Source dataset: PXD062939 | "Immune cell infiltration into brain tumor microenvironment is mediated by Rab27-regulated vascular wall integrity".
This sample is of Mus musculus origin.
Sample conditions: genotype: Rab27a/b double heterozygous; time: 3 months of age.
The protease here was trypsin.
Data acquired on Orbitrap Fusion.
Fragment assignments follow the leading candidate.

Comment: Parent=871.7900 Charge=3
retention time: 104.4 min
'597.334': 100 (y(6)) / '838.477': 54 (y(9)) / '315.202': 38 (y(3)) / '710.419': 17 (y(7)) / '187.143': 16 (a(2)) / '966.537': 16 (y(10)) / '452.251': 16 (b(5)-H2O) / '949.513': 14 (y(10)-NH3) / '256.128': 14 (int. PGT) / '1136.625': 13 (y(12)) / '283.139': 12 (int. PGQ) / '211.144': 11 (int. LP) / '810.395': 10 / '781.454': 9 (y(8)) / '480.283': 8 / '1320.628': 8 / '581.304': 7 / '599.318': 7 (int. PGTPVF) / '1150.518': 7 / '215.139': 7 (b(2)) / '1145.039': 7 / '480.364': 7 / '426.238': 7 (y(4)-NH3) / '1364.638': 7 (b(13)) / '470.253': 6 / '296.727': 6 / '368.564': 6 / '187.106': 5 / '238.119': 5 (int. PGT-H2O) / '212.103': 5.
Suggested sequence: TLPGTPVFSYGDELGLQGALPGQPAK
Estimated confidence: 0.90
Mods: none | Theoretical neutral mass: 2612.3486 Da | Share of listed intensity explained: 82% | Bonds covered: 9 of 25 | Protein match: Amino acid transporter heavy chain SLC3A2 (Slc3a2, P10852) | Residues: 353-378 | Species: Mus musculus | Precursor neutral mass: 2612.348 Da | Peptide ends: one end was not made by the enzyme